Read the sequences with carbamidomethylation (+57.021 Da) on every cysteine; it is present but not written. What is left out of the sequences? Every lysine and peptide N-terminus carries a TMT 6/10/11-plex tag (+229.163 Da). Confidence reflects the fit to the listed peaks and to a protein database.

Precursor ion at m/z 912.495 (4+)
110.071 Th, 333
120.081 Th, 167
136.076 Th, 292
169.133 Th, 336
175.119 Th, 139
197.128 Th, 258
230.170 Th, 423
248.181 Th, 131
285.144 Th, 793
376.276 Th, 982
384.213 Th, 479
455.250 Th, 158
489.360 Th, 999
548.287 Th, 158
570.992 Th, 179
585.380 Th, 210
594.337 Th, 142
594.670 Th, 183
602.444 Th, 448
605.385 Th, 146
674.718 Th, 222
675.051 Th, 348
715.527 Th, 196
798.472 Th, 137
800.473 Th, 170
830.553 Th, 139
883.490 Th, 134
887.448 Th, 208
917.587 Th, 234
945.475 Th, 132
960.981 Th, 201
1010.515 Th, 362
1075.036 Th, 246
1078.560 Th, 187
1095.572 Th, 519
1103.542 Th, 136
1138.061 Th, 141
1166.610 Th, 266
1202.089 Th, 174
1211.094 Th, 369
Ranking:
  EILSQYDSTIQEHFVEGSQPVLSDLLLK | 0.99
Modifications: only the fixed ones
Calculated mass: 3645.9547 Da
Explained intensity: 64%
Bond coverage: 15 of 27
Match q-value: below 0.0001
Neutral mass: 3645.951 Da
Order taken from the database: E1-L3, S4-Q5, Y6-D7, S8-H13, S18-Q19, P20-L22
Marked peaks: immonium H at 110.071 | immonium F at 120.081 | immonium Y at 136.076 | internal PV-CO at 169.133 | internal PV at 197.128 | whole tag at 230.170 | y1 at 376.276 | y2 at 489.360 | b3 at 585.380 | y3 at 602.444 | y9-NH3²⁺ at 605.385 | y4 at 715.527 | b5 at 800.473 | y5 at 830.553 | b13²⁺ at 887.448 | y6 at 917.587 | b14²⁺ at 960.981 | b15²⁺ at 1010.515 | b16²⁺ at 1075.036 | b7 at 1078.560 | b17²⁺ at 1103.542 | b18-H2O²⁺ at 1138.061 | b19-H2O²⁺ at 1202.089 | b19²⁺ at 1211.094

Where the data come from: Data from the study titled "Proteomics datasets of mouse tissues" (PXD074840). Sample organism: Mus musculus. The sample: strain: C57BL/6N; sex: male and female mixed in TMT set. Cleavage enzyme: trypsin. Instrument: Orbitrap Exploris 240 (fragmentation by HCD).